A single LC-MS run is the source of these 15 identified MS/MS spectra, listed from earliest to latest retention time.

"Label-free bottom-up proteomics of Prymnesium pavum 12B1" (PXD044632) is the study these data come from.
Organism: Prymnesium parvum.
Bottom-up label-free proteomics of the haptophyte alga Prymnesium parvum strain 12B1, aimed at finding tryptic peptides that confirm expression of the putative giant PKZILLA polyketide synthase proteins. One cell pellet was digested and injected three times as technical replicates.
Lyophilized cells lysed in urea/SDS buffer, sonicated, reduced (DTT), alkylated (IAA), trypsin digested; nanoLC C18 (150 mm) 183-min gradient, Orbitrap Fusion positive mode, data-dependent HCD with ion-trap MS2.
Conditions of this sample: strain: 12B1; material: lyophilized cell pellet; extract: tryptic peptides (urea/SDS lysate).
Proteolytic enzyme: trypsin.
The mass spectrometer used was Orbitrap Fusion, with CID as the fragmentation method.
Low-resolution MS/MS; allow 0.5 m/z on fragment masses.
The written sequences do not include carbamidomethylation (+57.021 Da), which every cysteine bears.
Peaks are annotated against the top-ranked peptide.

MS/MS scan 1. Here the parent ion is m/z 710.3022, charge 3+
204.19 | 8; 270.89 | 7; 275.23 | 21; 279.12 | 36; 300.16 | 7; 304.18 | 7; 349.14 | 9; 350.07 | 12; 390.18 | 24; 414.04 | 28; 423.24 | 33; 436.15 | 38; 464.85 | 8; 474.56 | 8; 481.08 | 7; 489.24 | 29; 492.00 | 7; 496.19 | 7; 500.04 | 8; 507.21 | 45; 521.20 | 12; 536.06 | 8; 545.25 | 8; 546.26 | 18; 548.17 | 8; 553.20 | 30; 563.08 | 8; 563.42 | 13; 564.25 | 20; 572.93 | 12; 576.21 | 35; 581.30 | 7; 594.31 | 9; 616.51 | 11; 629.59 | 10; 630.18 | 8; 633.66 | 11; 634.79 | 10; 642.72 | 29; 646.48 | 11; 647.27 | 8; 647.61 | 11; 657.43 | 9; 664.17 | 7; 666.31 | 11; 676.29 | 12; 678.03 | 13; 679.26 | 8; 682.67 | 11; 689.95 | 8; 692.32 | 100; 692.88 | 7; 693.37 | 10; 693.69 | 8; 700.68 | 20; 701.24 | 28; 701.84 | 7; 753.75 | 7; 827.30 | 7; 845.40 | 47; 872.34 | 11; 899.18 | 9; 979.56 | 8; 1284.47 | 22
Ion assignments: y5+ 489.24; y6+ 576.21; y9+ 845.40; y9++ 423.24; b13+ 1284.47; b13++ 642.72; y3-NH3+ 300.16; y7-NH3+ 630.18; y9-H2O+ 827.30
Sequence: AADSSPSHESDEAPTASGDAAR
How sure: good, 90%
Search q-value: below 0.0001

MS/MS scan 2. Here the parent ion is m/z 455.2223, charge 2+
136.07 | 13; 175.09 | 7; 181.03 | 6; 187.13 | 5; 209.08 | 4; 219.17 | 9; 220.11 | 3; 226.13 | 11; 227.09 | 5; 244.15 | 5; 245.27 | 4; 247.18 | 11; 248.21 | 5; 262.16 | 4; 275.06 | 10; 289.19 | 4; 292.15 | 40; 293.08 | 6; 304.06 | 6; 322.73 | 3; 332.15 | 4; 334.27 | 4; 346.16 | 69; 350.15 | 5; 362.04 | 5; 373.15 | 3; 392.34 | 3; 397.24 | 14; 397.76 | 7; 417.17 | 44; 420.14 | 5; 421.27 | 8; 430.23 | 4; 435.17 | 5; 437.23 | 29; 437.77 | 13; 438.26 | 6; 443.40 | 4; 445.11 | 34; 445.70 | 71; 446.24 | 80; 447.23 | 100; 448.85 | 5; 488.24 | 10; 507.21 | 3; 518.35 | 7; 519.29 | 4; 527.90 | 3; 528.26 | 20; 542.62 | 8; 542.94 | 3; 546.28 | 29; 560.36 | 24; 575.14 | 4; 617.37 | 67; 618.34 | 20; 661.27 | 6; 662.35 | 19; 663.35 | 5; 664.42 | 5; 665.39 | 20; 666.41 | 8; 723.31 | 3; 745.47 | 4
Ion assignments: y1+ 175.09; y2+ 289.19; y3+ 346.16; y4+ 447.23; y5+ 560.36; y6+ 723.31; b2+ 187.13; b3+ 350.15; y4-NH3+ 430.23; b3-H2O+ 332.15; b4-H2O+ 445.11; b5-H2O+ 546.28; prec-H2O++ 446.24; Imm-Y 136.07
Sequence: EGYITGNR
How sure: firm, 99%
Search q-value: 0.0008

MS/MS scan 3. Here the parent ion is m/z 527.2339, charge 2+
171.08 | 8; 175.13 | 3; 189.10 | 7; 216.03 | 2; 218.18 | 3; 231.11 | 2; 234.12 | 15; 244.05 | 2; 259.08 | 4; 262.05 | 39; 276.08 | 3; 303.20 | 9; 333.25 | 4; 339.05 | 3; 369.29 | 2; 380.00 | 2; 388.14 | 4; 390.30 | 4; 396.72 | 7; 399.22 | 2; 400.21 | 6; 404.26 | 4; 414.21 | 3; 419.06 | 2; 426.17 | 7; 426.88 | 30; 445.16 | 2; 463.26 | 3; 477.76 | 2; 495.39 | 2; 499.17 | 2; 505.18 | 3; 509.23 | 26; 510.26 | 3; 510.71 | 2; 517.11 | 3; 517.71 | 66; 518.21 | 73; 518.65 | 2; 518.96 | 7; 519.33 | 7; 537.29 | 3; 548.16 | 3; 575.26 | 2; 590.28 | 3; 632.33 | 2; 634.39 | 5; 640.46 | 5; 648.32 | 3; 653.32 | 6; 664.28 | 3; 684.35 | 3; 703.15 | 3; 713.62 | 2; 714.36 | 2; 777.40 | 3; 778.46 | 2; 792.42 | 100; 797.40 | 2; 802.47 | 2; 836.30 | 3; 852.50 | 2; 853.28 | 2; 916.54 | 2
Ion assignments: y2+ 218.18; y3+ 333.25; y4+ 390.30; y5+ 537.29; y8+ 792.42; b2+ 262.05; b5+ 517.11; b6+ 664.28; b8+ 836.30; y6-H2O+ 590.28; b2-H2O+ 244.05; b5-H2O+ 499.17; a2+ 234.12; prec-H2O++ 518.21
Sequence: CTPSAFGDAK
How sure: firm, 99%
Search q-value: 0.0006

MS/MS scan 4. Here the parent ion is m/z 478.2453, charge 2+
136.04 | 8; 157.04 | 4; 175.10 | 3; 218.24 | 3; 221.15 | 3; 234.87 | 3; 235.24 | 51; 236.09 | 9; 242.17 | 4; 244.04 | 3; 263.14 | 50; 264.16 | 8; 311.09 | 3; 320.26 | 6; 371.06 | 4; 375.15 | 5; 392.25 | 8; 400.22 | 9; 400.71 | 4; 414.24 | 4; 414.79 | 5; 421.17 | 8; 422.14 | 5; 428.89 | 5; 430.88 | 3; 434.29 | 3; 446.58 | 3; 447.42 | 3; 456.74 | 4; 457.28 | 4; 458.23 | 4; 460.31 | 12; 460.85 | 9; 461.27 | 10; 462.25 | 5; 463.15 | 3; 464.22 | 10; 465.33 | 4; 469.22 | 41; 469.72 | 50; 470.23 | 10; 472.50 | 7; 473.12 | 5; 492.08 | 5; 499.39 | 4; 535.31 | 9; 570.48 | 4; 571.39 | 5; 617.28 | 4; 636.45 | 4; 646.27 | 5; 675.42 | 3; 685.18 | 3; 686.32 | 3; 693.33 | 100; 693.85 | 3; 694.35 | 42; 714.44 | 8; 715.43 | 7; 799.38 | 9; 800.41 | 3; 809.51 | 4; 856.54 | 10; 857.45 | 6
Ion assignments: y4+ 464.22; y5+ 535.31; y7+ 693.33; y8+ 856.54; b2+ 263.14; b3+ 320.26; b4+ 421.17; b8+ 809.51; y7-H2O+ 675.42; b6-H2O+ 571.39; a2+ 235.24; prec-H2O++ 469.72; Imm-Y 136.04; y4+ M+1 465.33; y8+ M+1 857.45
Sequence: VYGTAPYGK
How sure: firm, 99%
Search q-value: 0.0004

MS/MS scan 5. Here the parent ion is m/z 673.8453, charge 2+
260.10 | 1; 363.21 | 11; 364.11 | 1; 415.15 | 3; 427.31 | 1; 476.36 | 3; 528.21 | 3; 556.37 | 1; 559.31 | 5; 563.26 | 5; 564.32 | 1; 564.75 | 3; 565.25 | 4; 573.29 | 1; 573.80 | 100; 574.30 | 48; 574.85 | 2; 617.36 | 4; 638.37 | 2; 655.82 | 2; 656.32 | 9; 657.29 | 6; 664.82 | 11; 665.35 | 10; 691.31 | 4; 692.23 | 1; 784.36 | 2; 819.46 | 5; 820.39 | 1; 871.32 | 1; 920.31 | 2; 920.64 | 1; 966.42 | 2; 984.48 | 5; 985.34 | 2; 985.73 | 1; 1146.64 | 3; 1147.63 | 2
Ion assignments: y3+ 363.21; y4+ 476.36; y5+ 563.26; y6+ 691.31; y7+ 819.46; y10+ 1146.64; y10++ 573.80; y11++ 617.36; b5+ 528.21; b6+ 656.32; b7+ 784.36; b9+ 984.48; y10-H2O++ 564.75; prec-H2O++ 664.82; y3+ M+1 364.11; y5+ M+1 564.32; y6+ M+1 692.23; y7+ M+1 820.39; b9+ M+1 985.34; y10+ M+1 1147.63
Sequence: LSPETQQSISTR
How sure: firm, 99%
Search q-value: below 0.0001

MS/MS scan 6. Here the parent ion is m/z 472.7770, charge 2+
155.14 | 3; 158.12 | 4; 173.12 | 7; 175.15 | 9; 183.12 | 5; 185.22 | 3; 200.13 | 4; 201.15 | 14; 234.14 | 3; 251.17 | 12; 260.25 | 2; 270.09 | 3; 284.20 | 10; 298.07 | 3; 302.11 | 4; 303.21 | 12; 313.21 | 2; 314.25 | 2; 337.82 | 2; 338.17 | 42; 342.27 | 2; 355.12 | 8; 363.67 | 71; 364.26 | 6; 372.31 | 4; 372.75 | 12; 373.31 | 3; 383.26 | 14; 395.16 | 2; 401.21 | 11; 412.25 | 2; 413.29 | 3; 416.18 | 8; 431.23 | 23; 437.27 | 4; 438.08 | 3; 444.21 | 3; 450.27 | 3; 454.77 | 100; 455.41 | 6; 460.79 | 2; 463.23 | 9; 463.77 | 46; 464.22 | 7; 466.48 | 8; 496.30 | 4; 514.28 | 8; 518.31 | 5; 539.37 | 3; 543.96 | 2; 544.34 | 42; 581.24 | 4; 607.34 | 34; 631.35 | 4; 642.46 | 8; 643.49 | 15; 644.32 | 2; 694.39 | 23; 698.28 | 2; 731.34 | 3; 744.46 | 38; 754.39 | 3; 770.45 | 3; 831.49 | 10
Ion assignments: y1+ 175.15; y2+ 303.21; y3+ 431.23; y4+ 544.34; y5+ 643.49; y6+ 744.46; y6++ 372.75; y7+ 831.49; b2+ 201.15; b3+ 302.11; b4+ 401.21; b5+ 514.28; b6+ 642.46; b7+ 770.45; y1-NH3+ 158.12; y3-H2O+ 413.29; b2-H2O+ 183.12; b3-H2O+ 284.20; b4-H2O+ 383.26; b5-H2O+ 496.30; a2+ 173.12; prec-H2O++ 463.77; y5+ M+1 644.32
Sequence: ISTVLQQR
How sure: firm, 99%
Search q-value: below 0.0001

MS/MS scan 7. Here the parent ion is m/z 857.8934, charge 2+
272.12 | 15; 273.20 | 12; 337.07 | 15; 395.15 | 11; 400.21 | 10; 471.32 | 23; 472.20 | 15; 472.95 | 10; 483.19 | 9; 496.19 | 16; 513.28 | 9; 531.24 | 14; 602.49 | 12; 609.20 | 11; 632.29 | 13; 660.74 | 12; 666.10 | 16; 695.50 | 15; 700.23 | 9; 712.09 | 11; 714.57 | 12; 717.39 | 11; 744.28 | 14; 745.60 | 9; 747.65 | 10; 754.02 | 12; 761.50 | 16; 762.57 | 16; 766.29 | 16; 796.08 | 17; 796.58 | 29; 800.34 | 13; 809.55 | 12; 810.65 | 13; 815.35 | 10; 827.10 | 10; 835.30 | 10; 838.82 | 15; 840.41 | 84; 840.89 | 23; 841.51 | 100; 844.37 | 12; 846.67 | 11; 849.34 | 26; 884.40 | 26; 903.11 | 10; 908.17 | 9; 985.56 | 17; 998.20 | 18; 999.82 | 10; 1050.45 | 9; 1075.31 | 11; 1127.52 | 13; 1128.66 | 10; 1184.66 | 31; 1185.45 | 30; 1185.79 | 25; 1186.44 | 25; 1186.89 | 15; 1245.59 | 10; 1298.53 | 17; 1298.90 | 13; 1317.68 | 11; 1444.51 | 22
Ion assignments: y2+ 272.12; y3+ 400.21; y4+ 471.32; y7+ 796.58; y11+ 1184.66; b5+ 531.24; b7+ 717.39; b5-H2O+ 513.28; b7-NH3+ 700.23; b8-NH3+ 815.35; b13-NH3+ 1298.53; y10+ or b11-H2O+ 1127.52
Sequence: ETSNVGEDSPEVAQPR
How sure: good, 90%
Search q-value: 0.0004

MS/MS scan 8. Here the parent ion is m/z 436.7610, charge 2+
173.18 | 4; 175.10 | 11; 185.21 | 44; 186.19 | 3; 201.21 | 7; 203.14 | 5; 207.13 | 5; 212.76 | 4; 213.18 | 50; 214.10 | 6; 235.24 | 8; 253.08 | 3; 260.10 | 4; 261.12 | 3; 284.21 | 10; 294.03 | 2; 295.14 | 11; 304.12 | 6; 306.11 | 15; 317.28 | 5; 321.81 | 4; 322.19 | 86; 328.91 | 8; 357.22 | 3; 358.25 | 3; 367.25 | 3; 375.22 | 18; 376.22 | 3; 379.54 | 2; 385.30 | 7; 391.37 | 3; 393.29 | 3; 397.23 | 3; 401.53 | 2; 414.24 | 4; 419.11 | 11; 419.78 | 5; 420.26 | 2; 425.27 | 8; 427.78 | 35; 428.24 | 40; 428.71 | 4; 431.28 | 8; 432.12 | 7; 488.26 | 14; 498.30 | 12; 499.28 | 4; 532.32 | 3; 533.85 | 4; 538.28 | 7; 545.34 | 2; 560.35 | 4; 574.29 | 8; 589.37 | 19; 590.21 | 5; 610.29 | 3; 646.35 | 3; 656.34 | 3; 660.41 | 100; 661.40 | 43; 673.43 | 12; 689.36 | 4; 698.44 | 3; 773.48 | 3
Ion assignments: y1+ 175.10; y2+ 304.12; y3+ 375.22; y4+ 488.26; y5+ 589.37; y5++ 295.14; y6+ 660.41; y7+ 773.48; b2+ 213.18; b3+ 284.21; b4+ 385.30; b5+ 498.30; b7+ 698.44; b4-H2O+ 367.25; a2+ 185.21; prec-H2O++ 428.24; y3+ M+1 376.22; b5+ M+1 499.28; y5+ M+1 590.21; y6+ M+1 661.40
Sequence: VLATLAER
How sure: firm, 99%
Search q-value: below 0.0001

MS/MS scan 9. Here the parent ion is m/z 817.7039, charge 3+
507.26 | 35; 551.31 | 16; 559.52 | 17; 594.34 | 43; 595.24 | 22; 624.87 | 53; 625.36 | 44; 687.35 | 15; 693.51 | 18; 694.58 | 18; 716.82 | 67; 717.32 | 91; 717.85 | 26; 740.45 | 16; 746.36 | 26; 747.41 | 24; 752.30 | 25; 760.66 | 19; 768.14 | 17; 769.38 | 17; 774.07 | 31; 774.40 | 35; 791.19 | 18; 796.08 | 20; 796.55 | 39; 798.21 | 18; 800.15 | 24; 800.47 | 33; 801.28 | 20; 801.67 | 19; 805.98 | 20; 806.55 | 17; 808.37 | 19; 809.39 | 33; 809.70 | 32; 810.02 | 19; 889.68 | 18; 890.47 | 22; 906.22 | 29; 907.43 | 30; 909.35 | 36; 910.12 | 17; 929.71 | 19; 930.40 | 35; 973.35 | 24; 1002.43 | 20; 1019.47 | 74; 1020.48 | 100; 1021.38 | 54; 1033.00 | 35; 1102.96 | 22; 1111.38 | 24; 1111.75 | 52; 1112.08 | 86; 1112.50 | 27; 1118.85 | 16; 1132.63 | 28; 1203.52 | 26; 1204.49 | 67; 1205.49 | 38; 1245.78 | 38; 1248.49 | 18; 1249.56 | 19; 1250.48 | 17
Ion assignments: y5+ 507.26; y6+ 594.34; y8+ 808.37; y9+ 909.35; y12++ 624.87; y14++ 717.32; b9+ 1019.47; b11+ 1203.52; b17++ 929.71; b9-NH3+ 1002.43; y6+ M+1 595.24
Sequence: VVQDDM(+15.99)SDLPSPIETDVSSDASK
How sure: good, 90%
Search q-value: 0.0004

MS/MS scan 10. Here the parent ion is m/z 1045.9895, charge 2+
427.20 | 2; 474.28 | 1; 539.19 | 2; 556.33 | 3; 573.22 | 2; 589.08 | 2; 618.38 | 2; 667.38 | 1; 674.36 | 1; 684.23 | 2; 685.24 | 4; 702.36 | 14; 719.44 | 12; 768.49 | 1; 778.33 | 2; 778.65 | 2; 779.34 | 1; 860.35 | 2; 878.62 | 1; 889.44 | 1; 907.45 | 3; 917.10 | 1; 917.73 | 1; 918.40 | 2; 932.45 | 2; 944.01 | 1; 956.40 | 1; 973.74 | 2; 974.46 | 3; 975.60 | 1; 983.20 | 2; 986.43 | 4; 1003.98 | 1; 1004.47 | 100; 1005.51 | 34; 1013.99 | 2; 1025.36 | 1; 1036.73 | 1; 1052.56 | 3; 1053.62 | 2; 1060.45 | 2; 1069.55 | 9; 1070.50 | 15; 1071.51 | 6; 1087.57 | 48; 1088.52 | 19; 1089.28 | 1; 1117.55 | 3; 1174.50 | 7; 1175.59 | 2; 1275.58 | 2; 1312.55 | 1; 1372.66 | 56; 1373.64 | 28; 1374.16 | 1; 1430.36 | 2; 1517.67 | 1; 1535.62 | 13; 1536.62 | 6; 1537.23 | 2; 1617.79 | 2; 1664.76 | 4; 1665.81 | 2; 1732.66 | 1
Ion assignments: y4+ 474.28; y6+ 618.38; y7+ 778.33; y8+ 907.45; y9+ 1004.47; y10+ 1117.55; y11+ 1174.50; y13+ 1372.66; y14+ 1535.62; y15+ 1664.76; y17++ 932.45; b5+ 556.33; b6+ 719.44; b9+ 974.46; b10+ 1087.57; y9-H2O+ 986.43; b5-NH3+ 539.19; b6-NH3+ 702.36; b10-H2O+ 1069.55; b10-NH3+ 1070.50; b9+ M+1 975.60; y9+ M+1 1005.51; b10-NH3+ M+1 1071.51; b10+ M+1 1088.52; y11+ M+1 1175.59; y13+ M+1 1373.64; y14+ M+1 1536.62; y15+ M+1 1665.81
Sequence: LNAQEYPTGIPECGSDALR
How sure: firm, 99%
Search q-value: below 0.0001

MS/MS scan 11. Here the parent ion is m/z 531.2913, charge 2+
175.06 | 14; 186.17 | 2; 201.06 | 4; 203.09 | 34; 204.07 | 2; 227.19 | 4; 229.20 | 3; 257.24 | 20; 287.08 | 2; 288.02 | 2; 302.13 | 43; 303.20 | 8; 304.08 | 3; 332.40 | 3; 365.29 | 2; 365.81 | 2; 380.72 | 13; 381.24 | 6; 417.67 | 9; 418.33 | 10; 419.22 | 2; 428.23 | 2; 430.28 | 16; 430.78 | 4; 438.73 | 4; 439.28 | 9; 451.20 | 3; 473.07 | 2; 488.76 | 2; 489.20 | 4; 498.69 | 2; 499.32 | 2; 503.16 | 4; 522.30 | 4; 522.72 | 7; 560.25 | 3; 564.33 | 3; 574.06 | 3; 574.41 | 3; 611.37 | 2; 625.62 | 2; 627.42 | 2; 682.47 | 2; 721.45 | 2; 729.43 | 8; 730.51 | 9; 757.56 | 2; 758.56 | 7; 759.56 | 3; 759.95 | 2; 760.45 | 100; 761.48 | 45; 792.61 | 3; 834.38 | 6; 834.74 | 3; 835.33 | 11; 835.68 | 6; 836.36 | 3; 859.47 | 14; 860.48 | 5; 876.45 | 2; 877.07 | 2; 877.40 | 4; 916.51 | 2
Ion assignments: y3+ 451.20; y4+ 564.33; y6+ 760.45; y6++ 380.72; y7+ 859.47; y7++ 430.28; b2+ 203.09; b3+ 302.13; b6+ 611.37; b7+ 758.56; y2-NH3+ 287.08; a7+ 730.51; a2+ or y1+ 175.06; prec-H2O++ 522.30; b7+ M+1 759.56; y6+ M+1 761.48; y7+ M+1 860.48
Sequence: AMVPVLFER
How sure: firm, 99%
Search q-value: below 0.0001

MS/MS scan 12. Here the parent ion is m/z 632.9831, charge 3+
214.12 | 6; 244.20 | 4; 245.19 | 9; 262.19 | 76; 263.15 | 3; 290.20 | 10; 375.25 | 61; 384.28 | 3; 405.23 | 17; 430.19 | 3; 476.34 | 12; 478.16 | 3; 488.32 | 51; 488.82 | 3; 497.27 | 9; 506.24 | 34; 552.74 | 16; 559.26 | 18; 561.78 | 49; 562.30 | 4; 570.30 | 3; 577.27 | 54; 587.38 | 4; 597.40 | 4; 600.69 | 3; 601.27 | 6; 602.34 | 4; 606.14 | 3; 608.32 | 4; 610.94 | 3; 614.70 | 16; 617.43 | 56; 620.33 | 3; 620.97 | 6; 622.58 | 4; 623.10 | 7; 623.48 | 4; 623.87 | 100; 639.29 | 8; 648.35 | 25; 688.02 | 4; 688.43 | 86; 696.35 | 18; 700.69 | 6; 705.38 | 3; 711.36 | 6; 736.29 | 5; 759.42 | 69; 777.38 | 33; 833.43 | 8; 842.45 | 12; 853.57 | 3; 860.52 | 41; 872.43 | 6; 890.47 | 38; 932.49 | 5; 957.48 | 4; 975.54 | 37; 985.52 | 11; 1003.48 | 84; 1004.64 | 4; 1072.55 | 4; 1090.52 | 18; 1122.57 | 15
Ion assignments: y5+ 476.34; y6+ 639.29; y7+ 696.35; y8++ 405.23; y18++ 842.45; b2+ 214.12; b4+ 384.28; b5+ 497.27; b13++ 601.27; b15++ 711.36; y18-H2O++ 833.43; b17-H2O++ 759.42; a7+ 597.40
Sequence: NVVALGAGFSDGLGYGGNTK
How sure: good, 90%
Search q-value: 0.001

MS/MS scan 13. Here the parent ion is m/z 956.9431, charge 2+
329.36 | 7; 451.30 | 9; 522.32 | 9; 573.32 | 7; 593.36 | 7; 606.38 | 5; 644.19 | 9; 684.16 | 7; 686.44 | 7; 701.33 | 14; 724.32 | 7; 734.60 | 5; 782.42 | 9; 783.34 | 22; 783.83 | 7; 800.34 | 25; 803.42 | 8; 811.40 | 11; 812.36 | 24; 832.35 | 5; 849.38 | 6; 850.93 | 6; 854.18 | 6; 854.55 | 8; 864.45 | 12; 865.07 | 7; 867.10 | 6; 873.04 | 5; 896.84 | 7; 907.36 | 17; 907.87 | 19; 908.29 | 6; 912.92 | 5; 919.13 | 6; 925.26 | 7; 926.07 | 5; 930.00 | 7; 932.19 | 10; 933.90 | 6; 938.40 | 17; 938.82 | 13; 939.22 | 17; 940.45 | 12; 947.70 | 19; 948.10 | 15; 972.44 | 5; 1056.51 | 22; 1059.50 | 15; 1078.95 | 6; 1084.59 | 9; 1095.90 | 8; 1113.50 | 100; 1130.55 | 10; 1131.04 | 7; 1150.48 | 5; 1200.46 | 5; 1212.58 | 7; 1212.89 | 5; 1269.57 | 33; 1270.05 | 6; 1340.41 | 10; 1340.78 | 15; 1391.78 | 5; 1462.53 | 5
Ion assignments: y3+ 451.30; y4+ 522.32; y5+ 593.36; y6+ 724.32; y7+ 811.40; y10+ 1056.51; y11+ 1113.50; y12+ 1212.58; y13+ 1269.57; y14+ 1340.78; y18++ 907.87; b5+ 573.32; b6+ 644.19; b7+ 701.33; b8+ 800.34; b15+ 1391.78; b16+ 1462.53; y9-NH3+ 938.40; b7-NH3+ 684.16; b8-H2O+ 782.42; b8-NH3+ 783.34; b12-H2O+ 1084.59; prec-H2O++ 947.70
Sequence: VNDMLAGVGTGSSMAAFER
How sure: firm, 99%
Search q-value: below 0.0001

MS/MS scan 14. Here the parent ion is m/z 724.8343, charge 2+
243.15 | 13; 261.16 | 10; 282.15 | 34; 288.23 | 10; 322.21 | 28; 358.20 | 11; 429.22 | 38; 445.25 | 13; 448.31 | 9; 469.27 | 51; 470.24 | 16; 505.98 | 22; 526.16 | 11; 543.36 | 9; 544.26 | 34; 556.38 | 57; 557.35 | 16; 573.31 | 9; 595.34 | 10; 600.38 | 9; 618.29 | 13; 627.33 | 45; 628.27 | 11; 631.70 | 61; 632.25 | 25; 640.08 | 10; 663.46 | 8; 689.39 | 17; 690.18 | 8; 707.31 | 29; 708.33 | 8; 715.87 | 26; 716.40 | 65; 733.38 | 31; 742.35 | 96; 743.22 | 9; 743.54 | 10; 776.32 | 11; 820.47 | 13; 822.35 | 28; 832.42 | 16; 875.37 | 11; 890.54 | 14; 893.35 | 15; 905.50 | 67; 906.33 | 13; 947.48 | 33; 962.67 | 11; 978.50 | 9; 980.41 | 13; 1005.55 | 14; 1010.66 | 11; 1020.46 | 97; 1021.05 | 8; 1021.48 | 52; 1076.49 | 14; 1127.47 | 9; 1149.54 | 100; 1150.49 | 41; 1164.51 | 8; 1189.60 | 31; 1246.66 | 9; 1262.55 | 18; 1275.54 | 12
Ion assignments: y2+ 322.21; y3+ 469.27; y4+ 556.38; y5+ 627.33; y6+ 742.35; y7+ 905.50; y8+ 1020.46; y9+ 1149.54; y10+ 1262.55; y10++ 631.70; b4+ 429.22; b5+ 544.26; b6+ 707.31; b7+ 822.35; b8+ 893.35; b9+ 980.41; b10+ 1127.47; b3-H2O+ 282.15; b5-H2O+ 526.16; b6-H2O+ 689.39; b8-H2O+ 875.37; prec-H2O++ 715.87; y3+ M+1 470.24; y4+ M+1 557.35; y5+ M+1 628.27; b6+ M+1 708.33; y6+ M+1 743.22; y7+ M+1 906.33; y9+ M+1 1150.49
Sequence: VSIEDYDASFFR
How sure: firm, 99%
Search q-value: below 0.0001

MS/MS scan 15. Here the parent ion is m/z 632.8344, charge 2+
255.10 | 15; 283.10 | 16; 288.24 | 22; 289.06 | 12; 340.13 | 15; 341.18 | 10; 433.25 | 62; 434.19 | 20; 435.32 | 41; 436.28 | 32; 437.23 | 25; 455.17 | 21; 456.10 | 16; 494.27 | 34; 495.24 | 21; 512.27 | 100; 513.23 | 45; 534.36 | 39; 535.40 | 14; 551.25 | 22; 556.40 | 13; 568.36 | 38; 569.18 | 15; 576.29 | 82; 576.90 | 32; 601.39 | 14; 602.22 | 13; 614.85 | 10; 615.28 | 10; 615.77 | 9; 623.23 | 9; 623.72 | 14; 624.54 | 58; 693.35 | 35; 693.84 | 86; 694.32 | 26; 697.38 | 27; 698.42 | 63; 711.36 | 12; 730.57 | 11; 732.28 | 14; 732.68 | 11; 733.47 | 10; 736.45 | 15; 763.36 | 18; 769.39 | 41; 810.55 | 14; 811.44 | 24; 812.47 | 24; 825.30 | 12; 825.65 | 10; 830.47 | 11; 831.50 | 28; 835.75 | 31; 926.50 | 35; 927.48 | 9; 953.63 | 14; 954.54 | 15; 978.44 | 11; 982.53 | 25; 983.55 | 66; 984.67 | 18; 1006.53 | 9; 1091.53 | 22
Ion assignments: y2+ 288.24; y3+ 435.32; y4+ 534.36; y5+ 697.38; y6+ 810.55; y8+ 982.53; y10++ 576.29; b4+ 283.10; b5+ 340.13; b6+ 455.17; b7+ 568.36; b9+ 830.47; b9-H2O+ 812.47; a4+ 255.10; prec-H2O++ 623.72; y4+ M+1 535.40; b7+ M+1 569.18
Sequence: GGPAGDLYVFLR
How sure: firm, 99%
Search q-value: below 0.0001